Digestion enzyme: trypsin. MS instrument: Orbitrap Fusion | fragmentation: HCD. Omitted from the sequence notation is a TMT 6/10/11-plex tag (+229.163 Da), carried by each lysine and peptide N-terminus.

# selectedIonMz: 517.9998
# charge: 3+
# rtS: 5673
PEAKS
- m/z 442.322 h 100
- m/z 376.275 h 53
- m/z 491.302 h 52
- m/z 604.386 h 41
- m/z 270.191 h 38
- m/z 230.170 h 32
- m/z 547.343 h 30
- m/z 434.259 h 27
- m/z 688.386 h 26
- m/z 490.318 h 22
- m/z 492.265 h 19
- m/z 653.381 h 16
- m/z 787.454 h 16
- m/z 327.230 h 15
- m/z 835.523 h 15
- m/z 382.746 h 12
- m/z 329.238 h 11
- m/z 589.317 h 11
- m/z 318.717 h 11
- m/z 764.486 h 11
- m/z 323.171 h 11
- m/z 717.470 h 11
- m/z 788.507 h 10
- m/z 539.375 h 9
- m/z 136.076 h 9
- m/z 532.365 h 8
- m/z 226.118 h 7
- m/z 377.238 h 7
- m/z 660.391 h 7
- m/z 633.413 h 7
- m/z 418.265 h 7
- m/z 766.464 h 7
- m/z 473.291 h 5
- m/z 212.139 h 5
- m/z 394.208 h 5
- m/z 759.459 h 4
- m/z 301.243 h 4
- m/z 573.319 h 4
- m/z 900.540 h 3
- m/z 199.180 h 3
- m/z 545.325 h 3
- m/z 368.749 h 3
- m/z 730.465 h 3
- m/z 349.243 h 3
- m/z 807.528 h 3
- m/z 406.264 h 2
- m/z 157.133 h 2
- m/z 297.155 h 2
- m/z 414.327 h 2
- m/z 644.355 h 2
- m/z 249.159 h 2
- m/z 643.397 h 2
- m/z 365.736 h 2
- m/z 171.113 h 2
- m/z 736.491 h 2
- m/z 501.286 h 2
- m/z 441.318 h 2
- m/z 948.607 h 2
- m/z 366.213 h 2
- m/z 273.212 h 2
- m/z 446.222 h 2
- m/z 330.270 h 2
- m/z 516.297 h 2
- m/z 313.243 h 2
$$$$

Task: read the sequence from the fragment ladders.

The neutral mass of the precursor (m/z 517.9998, 3+) is 1550.978 Da.

y series, C-terminal end first, starting from the mass of water plus a proton (19.018):
y1 376.275: +357.257 = K(+229.16)
y2 491.302: +115.027 = D
y3 604.386: +113.084 = L/I
y4 717.470: +113.084 = L/I
y5 788.507: +71.037 = A
The whole peptide (MH+) lies 763.48 above the last y ion, matching a gap of unknown composition

b series, read from the N-terminus, starting from a proton (1.007):
b1 329.238: +328.231 = V with the terminal +229.16
b2 442.322: +113.084 = L/I
b3 539.375: +97.053 = P
b5 764.486: +225.111 = possibly P + Q
b6 835.523: +71.037 = A
b7 948.607: +113.084 = L/I
Taking water and the last b ion from MH+ leaves 585.37 = a gap of unknown composition

So far the sequence reads VLP{225.111}ALLDK, with masses in place of the unread parts. Leu and Ile weigh the same, so both are written L.

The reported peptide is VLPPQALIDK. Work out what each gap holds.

PQ weighs 225.111, for the gap of 225.111.
Calculated mass 1550.980 Da; observed 1550.978 Da.

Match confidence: 0.99
Matched peaks: 442.322 (b2), 376.275 (y1), 491.302 (y2), 604.386 (y3), 230.170 (tag ion), 835.523 (b6), 329.238 (b1), 764.486 (b5), 323.171 (int. PPQ), 717.470 (y4), 788.507 (y5), 539.375 (b3), 226.118 (int. PQ), 473.291 (y2-H2O), 394.208 (int. PPQA), 301.243 (a1), 807.528 (a6), 297.155 (int. PQA), 414.327 (a2), 736.491 (a5), 948.607 (b7)
Probably mixed in: FDPVVLYNK, 3+, precursor 518.31. Ions: 490.318 (y2), 492.265 (b2), 589.317 (b3), 653.381 (y3), 688.386 (b4), 766.464 (y4), 787.454 (b5), 900.540 (b6)